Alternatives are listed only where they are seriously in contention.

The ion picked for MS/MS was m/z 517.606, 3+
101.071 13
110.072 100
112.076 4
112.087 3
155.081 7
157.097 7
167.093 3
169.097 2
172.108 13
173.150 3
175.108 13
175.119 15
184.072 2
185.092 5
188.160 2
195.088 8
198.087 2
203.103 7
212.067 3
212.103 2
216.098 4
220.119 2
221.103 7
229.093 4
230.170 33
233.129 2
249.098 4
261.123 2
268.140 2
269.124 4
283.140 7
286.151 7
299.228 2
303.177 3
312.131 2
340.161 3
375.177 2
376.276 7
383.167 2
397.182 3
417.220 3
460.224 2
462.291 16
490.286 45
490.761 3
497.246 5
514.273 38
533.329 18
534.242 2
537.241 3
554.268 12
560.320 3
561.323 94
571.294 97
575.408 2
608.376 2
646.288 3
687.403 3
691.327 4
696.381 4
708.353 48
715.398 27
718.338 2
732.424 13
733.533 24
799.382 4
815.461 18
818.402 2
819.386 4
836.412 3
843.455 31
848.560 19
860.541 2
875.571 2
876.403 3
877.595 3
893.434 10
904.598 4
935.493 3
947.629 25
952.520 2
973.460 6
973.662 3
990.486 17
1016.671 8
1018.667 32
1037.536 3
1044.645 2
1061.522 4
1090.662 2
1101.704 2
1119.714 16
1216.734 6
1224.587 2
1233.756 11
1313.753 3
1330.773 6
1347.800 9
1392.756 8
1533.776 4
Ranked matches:
* (tmt)-PYAPGQHGPNQR [0.99]
Mods: a TMT 6/10/11-plex tag on the N-terminus; Monoisotopic mass: 1549.7953 Da; Intensity explained: 68%; Bond coverage: 11 of 11; Source protein: Small ribosomal subunit protein uS4 (rpsD, P66562); Stretches of unproven order: none
Fragment assignments: {"y(1)": 175.119, "y(2)": 303.177, "y(3)": 417.220, "y(4)": 514.273, "y(5)": 571.294, "y(5)²⁺": 286.151, "y(6)": 708.353, "y(7)": 836.412, "y(8)": 893.434, "y(9)": 990.486, "y(10)": 1061.522, "y(11)": 1224.587, "b(2)": 490.286, "b(3)": 561.323, "b(5)": 715.398, "b(6)": 843.455, "b(7)²⁺": 490.761, "b(8)": 1037.536, "y(4)-NH3": 497.246, "y(5)-NH3": 554.268, "y(6)-NH3": 691.327, "y(7)-NH3": 819.386, "y(8)-NH3": 876.403, "y(9)-NH3": 973.460, "a(1)": 299.228, "a(2)": 462.291, "a(3)": 533.329, "a(5)": 687.403, "a(6)": 815.461, "internal PG": 155.081, "internal HG-CO": 167.093, "internal AP": 169.097, "internal HG": 195.088, "internal PN": 212.103, "internal GPN": 269.124, "internal PGQ": 283.140, "internal PNQ": 340.161, "internal GPNQ": 397.182, "Q immonium": 101.071, "H immonium": 110.072, "R-NH3 immonium": 112.087, "whole tag": 230.170}

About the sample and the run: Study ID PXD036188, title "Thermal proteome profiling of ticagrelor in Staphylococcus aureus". Sample: Staphylococcus aureus. Two-dimensional thermal proteome profiling (temperature and ticagrelor concentration) was used to find proteins whose stability or abundance changes when Staphylococcus aureus lysate or live cells are exposed to the antiplatelet drug ticagrelor. This was part of a study of drug combinations in Gram-positive bacteria, where ticagrelor synergised with cationic antibiotics. Recorded for this sample: tmt mix: ticagrelor doses and temperatures (2D thermal proteome profiling). Protein cleavage by trypsin. Acquisition instrument: Q Exactive.